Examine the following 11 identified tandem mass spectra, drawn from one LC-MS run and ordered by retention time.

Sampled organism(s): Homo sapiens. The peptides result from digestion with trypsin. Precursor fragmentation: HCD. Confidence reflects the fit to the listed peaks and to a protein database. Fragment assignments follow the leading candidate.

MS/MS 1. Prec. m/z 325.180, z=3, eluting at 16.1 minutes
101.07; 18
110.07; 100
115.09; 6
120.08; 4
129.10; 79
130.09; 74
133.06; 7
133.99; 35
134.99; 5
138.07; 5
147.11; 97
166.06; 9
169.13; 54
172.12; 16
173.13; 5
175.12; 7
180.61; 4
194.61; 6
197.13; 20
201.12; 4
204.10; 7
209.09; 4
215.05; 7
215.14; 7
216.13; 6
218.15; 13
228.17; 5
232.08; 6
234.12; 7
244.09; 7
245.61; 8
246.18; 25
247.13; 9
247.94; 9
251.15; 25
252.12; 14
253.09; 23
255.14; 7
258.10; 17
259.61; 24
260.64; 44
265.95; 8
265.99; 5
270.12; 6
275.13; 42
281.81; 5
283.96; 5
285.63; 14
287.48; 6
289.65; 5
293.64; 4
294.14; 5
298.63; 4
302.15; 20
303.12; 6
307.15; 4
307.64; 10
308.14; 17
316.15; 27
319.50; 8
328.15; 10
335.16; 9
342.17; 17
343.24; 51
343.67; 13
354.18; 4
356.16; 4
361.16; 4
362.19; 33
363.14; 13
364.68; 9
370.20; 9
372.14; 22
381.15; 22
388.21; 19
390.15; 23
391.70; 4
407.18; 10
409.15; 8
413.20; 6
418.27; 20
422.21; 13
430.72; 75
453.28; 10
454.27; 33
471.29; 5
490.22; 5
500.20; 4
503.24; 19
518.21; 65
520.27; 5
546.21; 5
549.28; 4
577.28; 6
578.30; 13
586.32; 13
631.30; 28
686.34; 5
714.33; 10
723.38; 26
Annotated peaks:
147.11: y1 +K
246.18: y2 +V
343.24: y3 +P
172.12: y3(2+)
471.29: y4 +Q
586.32: y5 +D
723.38: y6 +H
362.19: y6(2+)
430.72: y7(2+) +H
287.48: y7(3+)
251.15: b2 +IH
388.21: b3 +H
194.61: b3(2+)
503.24: b4 +D
252.12: b4(2+)
631.30: b5 +Q
316.15: b5(2+)
364.68: b6(2+) +P
129.10: y1-H2O
130.09: y1-NH3
228.17: y2-H2O
453.28: y4-H2O
454.27: y4-NH3
422.21: y7-NH3(2+)
370.20: b3-H2O
307.15: b5-H2O(2+)
307.64: b5-NH3(2+)
356.16: b6-NH3(2+)
319.50: parent-NH3(3+)
169.13: internal PV-CO
197.13: internal PV
244.09: internal DQ
247.13: internal HH-CO
253.09: internal HD
275.13: internal HH
381.15: internal HDQ
390.15: internal HHD
518.21: internal HHDQ
101.07: immonium Q
110.07: immonium H
Candidate: IHHDQPVK [high, 99%]
Modifications: none
Calculated mass: 972.5141 Da
Share of listed intensity explained: 67%
Observed mass: 972.518 Da
Residues the ladder does not order: none

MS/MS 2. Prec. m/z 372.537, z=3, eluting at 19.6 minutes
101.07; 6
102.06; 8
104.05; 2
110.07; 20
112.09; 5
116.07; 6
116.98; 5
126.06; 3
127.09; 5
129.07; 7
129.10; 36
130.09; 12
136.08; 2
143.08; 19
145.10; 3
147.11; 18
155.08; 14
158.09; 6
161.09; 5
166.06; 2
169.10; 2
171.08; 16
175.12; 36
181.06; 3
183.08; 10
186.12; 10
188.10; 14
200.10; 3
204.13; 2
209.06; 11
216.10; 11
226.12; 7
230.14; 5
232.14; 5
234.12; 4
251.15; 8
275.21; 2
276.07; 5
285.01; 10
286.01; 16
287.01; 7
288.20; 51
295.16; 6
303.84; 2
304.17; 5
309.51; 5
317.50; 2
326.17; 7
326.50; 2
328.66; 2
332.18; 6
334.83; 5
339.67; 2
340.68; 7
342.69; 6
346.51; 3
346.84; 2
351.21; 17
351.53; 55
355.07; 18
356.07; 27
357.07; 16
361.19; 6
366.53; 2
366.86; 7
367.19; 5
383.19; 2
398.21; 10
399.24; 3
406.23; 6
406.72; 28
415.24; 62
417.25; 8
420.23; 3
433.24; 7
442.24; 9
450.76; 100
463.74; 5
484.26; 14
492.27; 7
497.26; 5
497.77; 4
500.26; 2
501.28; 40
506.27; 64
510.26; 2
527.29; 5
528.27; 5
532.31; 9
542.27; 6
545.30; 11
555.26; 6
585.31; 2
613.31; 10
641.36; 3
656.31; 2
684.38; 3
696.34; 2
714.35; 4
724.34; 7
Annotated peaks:
175.12: y1 +R
288.20: y2 +I
417.25: y3 +E
545.30: y4 +Q
351.21: y5(2+) +R
415.24: y6(2+) +Q
450.76: y7(2+) +A
501.28: y8(2+) +T
216.10: b2 +NT
158.09: y1-NH3
399.24: y3-H2O
527.29: y4-H2O
528.27: y4-NH3
684.38: y5-NH3
342.69: y5-NH3(2+)
406.23: y6-H2O(2+)
406.72: y6-NH3(2+)
442.24: y7-NH3(2+)
492.27: y8-H2O(2+)
188.10: a2
366.53: parent-H2O(3+)
366.86: parent-NH3(3+)
542.27: internal QRQE
101.07: immonium Q
102.06: immonium E
112.09: immonium R-NH3
Candidate: NTAQRQEIR [high, 99%]
Modifications: none
Calculated mass: 1114.5843 Da
Share of listed intensity explained: 42%
Observed mass: 1114.589 Da
Residues the ladder does not order: none

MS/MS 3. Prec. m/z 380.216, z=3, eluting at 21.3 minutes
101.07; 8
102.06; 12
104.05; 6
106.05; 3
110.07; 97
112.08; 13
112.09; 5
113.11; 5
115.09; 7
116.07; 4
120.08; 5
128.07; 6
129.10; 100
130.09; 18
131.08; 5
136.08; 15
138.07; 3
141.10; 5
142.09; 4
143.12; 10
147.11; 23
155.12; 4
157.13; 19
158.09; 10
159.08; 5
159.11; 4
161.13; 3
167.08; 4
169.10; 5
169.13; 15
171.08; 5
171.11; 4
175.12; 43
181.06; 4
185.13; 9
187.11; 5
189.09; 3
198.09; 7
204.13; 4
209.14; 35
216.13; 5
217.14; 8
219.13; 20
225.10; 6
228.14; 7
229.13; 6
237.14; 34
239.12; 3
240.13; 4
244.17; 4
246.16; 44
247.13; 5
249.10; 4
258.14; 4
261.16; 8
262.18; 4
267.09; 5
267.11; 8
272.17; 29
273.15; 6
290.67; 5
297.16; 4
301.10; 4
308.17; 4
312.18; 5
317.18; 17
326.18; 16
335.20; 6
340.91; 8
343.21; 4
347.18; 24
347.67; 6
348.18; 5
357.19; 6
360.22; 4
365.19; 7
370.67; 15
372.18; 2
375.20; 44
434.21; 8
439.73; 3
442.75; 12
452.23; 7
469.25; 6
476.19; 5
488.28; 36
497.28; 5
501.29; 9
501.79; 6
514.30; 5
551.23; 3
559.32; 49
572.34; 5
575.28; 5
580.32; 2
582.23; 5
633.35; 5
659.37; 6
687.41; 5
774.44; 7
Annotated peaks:
175.12: y1 +R
246.16: y2 +A
375.20: y3 +E
488.28: y4 +I
559.32: y5 +A
687.41: y6 +K
774.44: y7 +S
501.29: y9(2+) +VQ
237.14: b2 +HV
365.19: b3 +Q
452.23: b4 +S
580.32: b5 +K
290.67: b5(2+)
326.18: b6(2+) +A
158.09: y1-NH3
229.13: y2-NH3
357.19: y3-H2O
442.75: y8-H2O(2+)
347.18: b3-H2O
434.21: b4-H2O
633.35: b6-H2O
317.18: b6-H2O(2+)
209.14: a2
157.13: internal AI-CO
185.13: internal AI
216.13: internal SK
228.14: internal VQ
101.07: immonium Q
102.06: immonium E
110.07: immonium H
112.09: immonium R-NH3
Candidate: HVQSKAIEAR [high, 99%]
Modifications: none
Calculated mass: 1137.6255 Da
Share of listed intensity explained: 52%
Observed mass: 1137.626 Da
Residues the ladder does not order: none

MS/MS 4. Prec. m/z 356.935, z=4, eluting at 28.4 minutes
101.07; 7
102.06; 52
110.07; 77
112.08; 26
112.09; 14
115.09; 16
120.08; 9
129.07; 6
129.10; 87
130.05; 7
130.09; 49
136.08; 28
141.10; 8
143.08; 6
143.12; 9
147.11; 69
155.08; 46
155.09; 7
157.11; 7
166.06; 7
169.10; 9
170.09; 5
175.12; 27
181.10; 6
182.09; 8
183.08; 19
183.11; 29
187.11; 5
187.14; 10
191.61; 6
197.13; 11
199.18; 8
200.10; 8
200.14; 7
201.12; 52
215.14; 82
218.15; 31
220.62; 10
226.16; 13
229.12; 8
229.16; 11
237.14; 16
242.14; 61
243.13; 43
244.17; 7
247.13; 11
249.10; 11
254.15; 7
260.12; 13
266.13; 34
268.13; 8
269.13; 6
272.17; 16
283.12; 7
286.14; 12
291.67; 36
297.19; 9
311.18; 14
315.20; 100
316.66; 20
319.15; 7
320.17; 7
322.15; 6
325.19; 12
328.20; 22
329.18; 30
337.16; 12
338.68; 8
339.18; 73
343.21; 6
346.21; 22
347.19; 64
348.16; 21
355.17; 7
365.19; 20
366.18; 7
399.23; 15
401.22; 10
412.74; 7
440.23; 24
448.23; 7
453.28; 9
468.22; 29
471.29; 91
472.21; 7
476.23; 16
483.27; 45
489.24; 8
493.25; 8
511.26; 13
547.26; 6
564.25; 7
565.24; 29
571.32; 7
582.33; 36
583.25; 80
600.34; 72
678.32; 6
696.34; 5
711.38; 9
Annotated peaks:
147.11: y1 +K
218.15: y2 +A
346.21: y3 +Q
483.27: y4 +H
242.14: y4(2+)
582.33: y5 +V
291.67: y5(2+)
711.38: y6 +E
412.74: y7(2+) +L
129.10: y1-H2O
130.09: y1-NH3
200.14: y2-H2O
201.12: y2-NH3
328.20: y3-H2O
329.18: y3-NH3
347.19: y6-H2O(2+)
183.08: b2-H2O
339.18: b3-H2O
170.09: b3-H2O(2+)
468.22: b4-H2O
583.25: b5-H2O
696.34: b6-H2O
102.06: a1
337.16: internal HQA
365.19: internal VHQ
366.18: internal EVH
101.07: immonium Q
110.07: immonium H
112.09: immonium R-NH3
Candidate: EAREDLEVHQAK [high, 99%]
Modifications: none
Calculated mass: 1423.7056 Da
Share of listed intensity explained: 47%
Observed mass: 1423.711 Da
Residues the ladder does not order: E1-D5

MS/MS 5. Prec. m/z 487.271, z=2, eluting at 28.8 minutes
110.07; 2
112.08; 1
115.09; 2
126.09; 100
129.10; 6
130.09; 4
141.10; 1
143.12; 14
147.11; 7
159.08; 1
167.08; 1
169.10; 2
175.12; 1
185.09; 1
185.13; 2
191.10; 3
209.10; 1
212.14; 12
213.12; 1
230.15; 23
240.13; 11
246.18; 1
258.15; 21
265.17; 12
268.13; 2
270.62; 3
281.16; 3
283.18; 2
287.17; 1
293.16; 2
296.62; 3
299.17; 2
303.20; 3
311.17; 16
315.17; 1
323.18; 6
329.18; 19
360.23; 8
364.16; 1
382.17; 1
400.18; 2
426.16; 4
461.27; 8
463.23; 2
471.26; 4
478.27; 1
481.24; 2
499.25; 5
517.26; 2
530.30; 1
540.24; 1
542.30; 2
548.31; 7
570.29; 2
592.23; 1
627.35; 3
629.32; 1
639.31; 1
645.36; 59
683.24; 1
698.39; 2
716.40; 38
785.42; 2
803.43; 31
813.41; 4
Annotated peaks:
147.11: y1 +K
246.18: y2 +V
303.20: y3 +G
360.23: y4 +G
461.27: y5 +T
548.31: y6 +S
645.36: y7 +P
323.18: y7(2+)
716.40: y8 +A
803.43: y9 +S
258.15: b2 +[Acetyl]-KS
329.18: b3 +A
129.10: y1-H2O
130.09: y1-NH3
530.30: y6-H2O
627.35: y7-H2O
698.39: y8-H2O
785.42: y9-H2O
240.13: b2-H2O
311.17: b3-H2O
143.12: a1
230.15: a2
478.27: parent-H2O(2+)
141.10: internal AP-CO
159.08: internal SA
167.08: internal PS-H2O
169.10: internal AP
185.09: internal PS
315.17: internal TGGV
400.18: internal PSTGG
499.25: internal PSTGGV
Candidate: [Acetyl]-KSAPSTGGVK [fairly high, 90%]; or K[Acetyl]SAPSTGGVK [very low, 10%]
The fragments leave the site open.
Modifications: acetylation on the N-terminus
Calculated mass: 972.5240 Da
Share of listed intensity explained: 62%
Observed mass: 972.527 Da
Residues the ladder does not order: none

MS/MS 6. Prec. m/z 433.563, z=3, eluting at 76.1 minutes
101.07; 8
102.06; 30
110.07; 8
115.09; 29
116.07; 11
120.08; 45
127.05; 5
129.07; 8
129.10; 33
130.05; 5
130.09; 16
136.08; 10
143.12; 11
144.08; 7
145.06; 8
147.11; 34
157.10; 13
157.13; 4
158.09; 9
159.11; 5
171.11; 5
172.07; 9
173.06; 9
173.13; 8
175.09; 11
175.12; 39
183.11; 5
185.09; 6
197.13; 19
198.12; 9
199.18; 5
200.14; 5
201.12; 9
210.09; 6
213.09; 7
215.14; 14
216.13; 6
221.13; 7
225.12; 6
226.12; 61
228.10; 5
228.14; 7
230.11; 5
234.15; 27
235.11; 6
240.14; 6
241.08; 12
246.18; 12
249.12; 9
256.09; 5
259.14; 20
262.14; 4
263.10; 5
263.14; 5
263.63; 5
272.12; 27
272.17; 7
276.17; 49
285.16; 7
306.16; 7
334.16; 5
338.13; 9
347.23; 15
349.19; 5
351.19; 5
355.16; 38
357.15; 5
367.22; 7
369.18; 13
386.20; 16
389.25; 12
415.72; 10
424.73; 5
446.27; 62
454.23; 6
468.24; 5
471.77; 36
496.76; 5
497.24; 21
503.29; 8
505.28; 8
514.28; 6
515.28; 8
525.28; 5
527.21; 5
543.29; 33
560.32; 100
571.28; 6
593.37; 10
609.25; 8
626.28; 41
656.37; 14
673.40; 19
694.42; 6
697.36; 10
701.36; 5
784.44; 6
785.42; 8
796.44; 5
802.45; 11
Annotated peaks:
175.12: y1 +R
276.17: y2 +T
389.25: y3 +I
446.27: y4 +G
560.32: y5 +N
673.40: y6 +L
802.45: y7 +E
514.28: y9(2+) +PQ
157.10: b2 +VG
272.12: b3 +D
369.18: b4 +P
497.24: b5 +Q
626.28: b6 +E
158.09: y1-NH3
259.14: y2-NH3
543.29: y5-NH3
656.37: y6-NH3
784.44: y7-H2O
785.42: y7-NH3
505.28: y9-H2O(2+)
609.25: b6-NH3
129.10: a2
143.12: internal GI-CO
144.08: internal NG-CO
145.06: internal GD-CO
171.11: internal GI
172.07: internal NG
173.06: internal GD
185.09: internal DP-CO
197.13: internal IT-H2O
198.12: internal PQ-CO
200.14: internal LN-CO
213.09: internal DP
215.14: internal IT
226.12: internal PQ
228.14: internal LN
285.16: internal LNG
355.16: internal PQE
386.20: internal NGIT
468.24: internal PQEL
101.07: immonium Q
102.06: immonium E
Candidate: VGDPQELNGITR [high, 99%]
Modifications: none
Calculated mass: 1297.6626 Da
Share of listed intensity explained: 60%
Observed mass: 1297.667 Da
Residues the ladder does not order: V1-G2

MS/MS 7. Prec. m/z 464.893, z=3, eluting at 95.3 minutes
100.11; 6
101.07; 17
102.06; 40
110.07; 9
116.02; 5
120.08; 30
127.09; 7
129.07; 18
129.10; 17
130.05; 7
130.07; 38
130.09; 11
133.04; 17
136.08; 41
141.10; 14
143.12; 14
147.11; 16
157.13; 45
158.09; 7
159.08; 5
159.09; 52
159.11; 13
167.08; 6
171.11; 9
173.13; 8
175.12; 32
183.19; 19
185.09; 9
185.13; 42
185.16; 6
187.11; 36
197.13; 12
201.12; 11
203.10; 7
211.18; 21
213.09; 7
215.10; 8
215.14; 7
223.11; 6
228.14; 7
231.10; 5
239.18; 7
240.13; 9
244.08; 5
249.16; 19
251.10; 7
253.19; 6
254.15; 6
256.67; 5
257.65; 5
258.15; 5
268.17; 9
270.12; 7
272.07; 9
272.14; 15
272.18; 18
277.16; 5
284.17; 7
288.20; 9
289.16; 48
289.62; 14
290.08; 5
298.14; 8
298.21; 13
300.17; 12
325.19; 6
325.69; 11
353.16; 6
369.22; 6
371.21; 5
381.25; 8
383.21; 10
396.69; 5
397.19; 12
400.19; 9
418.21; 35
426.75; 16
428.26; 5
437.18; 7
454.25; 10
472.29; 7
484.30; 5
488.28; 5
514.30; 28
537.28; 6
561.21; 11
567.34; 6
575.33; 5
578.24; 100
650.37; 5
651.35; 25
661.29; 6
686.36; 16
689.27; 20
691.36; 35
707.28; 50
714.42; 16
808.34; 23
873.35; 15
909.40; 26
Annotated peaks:
175.12: y1 +R
289.16: y2 +N
418.21: y3 +E
578.24: y4 +C[Carbamidomethyl]
289.62: y4(2+)
707.28: y5 +E
185.13: b2 +IA
298.21: b3 +I
158.09: y1-NH3
272.14: y2-NH3
400.19: y3-H2O
561.21: y4-NH3
689.27: y5-H2O
157.13: a2
371.21: internal AIW
102.06: immonium E
133.04: immonium C(cam)
159.09: immonium W
Candidate: IAIWTTEC[Carbamidomethyl]ENR [high, 99%]
Modifications: carbamidomethylation on C8
Calculated mass: 1391.6503 Da
Share of listed intensity explained: 37%
Observed mass: 1391.657 Da
Residues the ladder does not order: I1-A2, W4-T6

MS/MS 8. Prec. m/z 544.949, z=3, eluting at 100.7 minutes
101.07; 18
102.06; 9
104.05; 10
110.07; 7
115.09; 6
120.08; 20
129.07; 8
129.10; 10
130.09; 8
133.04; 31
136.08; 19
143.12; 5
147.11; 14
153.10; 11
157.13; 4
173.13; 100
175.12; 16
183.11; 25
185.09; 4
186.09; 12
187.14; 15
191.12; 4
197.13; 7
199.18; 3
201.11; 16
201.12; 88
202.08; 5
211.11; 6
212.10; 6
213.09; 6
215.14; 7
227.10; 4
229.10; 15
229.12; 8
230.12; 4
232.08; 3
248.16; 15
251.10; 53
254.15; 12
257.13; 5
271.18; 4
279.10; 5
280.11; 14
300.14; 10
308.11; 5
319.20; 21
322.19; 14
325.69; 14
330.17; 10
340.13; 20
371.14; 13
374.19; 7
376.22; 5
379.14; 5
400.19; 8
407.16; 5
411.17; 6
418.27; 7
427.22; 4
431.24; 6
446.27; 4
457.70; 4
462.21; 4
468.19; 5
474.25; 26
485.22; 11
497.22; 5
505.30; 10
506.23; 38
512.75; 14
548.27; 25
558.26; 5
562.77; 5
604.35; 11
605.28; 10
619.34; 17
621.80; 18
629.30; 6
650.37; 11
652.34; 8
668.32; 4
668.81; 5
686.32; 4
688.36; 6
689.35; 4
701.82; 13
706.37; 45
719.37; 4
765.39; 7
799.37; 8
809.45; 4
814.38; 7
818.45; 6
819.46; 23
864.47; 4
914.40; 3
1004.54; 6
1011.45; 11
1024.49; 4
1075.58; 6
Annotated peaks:
147.11: y1 +K
248.16: y2 +T
319.20: y3 +A
418.27: y4 +V
505.30: y5 +S
619.34: y6 +N
706.37: y7 +S
819.46: y8 +L
1004.54: y10 +GQ
1075.58: y11 +A
652.34: y13(2+) +PM
201.12: b2 +SL
330.17: b3 +E
427.22: b4 +P
558.26: b5 +M
629.30: b6 +A
686.32: b7 +G
814.38: b8 +Q
129.10: y1-H2O
130.09: y1-NH3
688.36: y7-H2O
689.35: y7-NH3
183.11: b2-H2O
173.13: a2
257.13: internal AGQ
300.14: internal PMA
485.22: internal PMAGQ
101.07: immonium Q
102.06: immonium E
104.05: immonium M
Candidate: SLEPMAGQLSNSVATK [high, 99%]
Modifications: none
Calculated mass: 1631.8189 Da
Share of listed intensity explained: 42%
Observed mass: 1631.825 Da
Residues the ladder does not order: S1-L2
Likely co-fragmented peptide: DYQTLPDGHMPAMR (3+), giving y1 175.12, b2 279.10, y4 474.25, y7 799.37, y8 914.40, y9 1011.45

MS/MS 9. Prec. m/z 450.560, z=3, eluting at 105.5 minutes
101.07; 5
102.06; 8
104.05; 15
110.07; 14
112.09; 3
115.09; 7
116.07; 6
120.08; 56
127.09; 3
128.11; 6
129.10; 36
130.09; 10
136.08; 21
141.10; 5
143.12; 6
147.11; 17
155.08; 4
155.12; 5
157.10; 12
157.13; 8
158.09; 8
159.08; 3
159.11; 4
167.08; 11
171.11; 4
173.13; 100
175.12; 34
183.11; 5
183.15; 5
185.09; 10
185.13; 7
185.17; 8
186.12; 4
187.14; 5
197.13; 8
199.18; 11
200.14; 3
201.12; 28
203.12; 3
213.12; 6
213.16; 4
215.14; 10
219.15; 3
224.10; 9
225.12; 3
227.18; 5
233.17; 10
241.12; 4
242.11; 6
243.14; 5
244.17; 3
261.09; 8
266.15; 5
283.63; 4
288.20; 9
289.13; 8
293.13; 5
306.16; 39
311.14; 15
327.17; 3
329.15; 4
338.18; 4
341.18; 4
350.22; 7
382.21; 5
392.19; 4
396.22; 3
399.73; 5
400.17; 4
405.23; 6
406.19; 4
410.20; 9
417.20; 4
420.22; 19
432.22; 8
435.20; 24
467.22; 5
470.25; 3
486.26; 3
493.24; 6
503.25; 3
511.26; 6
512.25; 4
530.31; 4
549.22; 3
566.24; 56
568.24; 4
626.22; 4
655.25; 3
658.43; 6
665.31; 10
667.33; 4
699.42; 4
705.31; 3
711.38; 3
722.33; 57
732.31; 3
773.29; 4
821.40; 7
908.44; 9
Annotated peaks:
175.12: y1 +R
306.16: y2 +M
435.20: y3 +E
566.24: y4 +M
283.63: y4(2+)
665.31: y5 +V
722.33: y6 +G
821.40: y7 +V
908.44: y8 +S
503.25: y9(2+) +P
201.12: b2 +SI
158.09: y1-NH3
289.13: y2-NH3
417.20: y3-H2O
549.22: y4-NH3
705.31: y6-NH3
183.11: b2-H2O
327.17: b4-H2O
511.26: b6-H2O
667.33: b8-H2O
173.13: a2
127.09: internal GP-CO
129.10: internal VG-CO
155.08: internal GP
157.10: internal VG
167.08: internal PS-H2O
185.09: internal PS
224.10: internal SGP-H2O
242.11: internal SGP
261.09: internal ME
329.15: internal SGPS
341.18: internal GPSV
102.06: immonium E
104.05: immonium M
112.09: immonium R-NH3
Candidate: SISGPSVGVMEMR [high, 99%]
Modifications: none
Calculated mass: 1348.6479 Da
Share of listed intensity explained: 55%
Observed mass: 1348.658 Da
Residues the ladder does not order: S1-I2, S3-G4

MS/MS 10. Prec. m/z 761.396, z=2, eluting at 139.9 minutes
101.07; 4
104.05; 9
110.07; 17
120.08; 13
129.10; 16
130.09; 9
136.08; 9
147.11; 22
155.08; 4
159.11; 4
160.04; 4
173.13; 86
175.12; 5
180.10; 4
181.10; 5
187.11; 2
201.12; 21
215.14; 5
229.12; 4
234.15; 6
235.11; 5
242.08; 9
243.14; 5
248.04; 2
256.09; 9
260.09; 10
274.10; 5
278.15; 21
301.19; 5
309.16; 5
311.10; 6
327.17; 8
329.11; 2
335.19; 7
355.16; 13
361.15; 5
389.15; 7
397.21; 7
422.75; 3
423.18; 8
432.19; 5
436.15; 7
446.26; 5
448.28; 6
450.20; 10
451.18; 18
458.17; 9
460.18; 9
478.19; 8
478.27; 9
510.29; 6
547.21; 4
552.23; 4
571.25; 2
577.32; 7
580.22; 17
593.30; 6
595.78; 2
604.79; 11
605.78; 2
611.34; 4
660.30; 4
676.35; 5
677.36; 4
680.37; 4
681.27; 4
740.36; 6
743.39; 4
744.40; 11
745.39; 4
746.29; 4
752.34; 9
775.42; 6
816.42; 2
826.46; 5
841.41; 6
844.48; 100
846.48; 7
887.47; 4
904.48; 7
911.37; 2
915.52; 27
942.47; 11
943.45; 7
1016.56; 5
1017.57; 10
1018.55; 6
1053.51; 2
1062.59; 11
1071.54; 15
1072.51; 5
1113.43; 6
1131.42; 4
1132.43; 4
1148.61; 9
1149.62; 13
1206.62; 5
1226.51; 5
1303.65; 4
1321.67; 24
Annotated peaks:
147.11: y1 +K
234.15: y2 +S
335.19: y3 +T
448.28: y4 +I
577.32: y5 +E
844.48: y8 +PGL
422.75: y8(2+)
915.52: y9 +A
1062.59: y10 +F
1149.62: y11 +S
1206.62: y12 +G
1321.67: y13 +N[Deamidated]
201.12: b2 +SI
129.10: y1-H2O
130.09: y1-NH3
826.46: y8-H2O
1303.65: y13-H2O
355.16: b4-H2O
660.30: b7-H2O
173.13: a2
155.08: internal PG
215.14: internal IT
229.12: internal IN[Deamidated]
235.11: internal SF
242.08: internal N[Deamidated]GS-H2O
243.14: internal LE
260.09: internal N[Deamidated]GS
397.21: internal PGLE
510.29: internal PGLEI
611.34: internal PGLEIT
120.08: immonium F
Candidate: SIN[Deamidated]GSFAPGLEITSK [high, 99%]
Modifications: deamidation on N3
Calculated mass: 1520.7722 Da
Share of listed intensity explained: 50%
Observed mass: 1520.777 Da
Residues the ladder does not order: S1-I2, P8-L10

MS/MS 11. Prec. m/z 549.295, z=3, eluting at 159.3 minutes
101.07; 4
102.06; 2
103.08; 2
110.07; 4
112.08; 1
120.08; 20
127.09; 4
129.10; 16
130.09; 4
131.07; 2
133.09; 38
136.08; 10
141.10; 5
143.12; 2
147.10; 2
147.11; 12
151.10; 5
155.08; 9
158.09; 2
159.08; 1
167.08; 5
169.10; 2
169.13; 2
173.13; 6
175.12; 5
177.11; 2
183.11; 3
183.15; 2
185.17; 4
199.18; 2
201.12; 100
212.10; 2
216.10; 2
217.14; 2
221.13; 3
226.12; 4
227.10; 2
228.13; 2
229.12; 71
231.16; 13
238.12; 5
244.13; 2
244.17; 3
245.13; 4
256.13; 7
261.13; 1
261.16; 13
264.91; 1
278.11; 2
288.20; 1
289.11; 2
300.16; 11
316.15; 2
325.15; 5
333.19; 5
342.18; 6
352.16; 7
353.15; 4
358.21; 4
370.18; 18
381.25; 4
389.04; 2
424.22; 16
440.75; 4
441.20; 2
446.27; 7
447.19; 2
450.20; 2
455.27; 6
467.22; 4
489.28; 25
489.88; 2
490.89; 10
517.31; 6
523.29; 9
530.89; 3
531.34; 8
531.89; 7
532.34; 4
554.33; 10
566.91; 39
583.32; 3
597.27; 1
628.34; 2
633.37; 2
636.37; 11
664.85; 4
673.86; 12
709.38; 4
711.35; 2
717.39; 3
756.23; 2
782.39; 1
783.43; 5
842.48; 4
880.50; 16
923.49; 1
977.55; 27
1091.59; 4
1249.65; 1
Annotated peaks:
147.11: y1 +K
261.16: y2 +N
424.22: y3 +Y
523.29: y4 +V
636.37: y5 +L
783.43: y6 +F
880.50: y7 +P
440.75: y7(2+)
977.55: y8 +P
489.28: y8(2+)
1091.59: y9 +N
1249.65: y11 +GT
673.86: y12(2+) +P
709.38: y13(2+) +A
229.12: b2 +DL
300.16: b3 +A
129.10: y1-H2O
130.09: y1-NH3
244.13: y2-NH3
664.85: y12-H2O(2+)
201.12: a2
127.09: internal PG-CO
141.10: internal AP-CO
155.08: internal PG
159.08: internal GT
169.10: internal AP
212.10: internal NP
216.10: internal TN
226.12: internal APG
238.12: internal PGT-H2O
245.13: internal PF
256.13: internal PGT
278.11: internal YN
358.21: internal PFL
370.18: internal PGTN
455.27: internal PPFL
467.22: internal PGTNP
554.33: internal PPFLV
120.08: immonium F
136.08: immonium Y
Candidate: DLAPGTNPPFLVYNK [high, 99%]
Modifications: none
Calculated mass: 1644.8512 Da
Share of listed intensity explained: 64%
Observed mass: 1644.863 Da
Residues the ladder does not order: D1-L2, G5-T6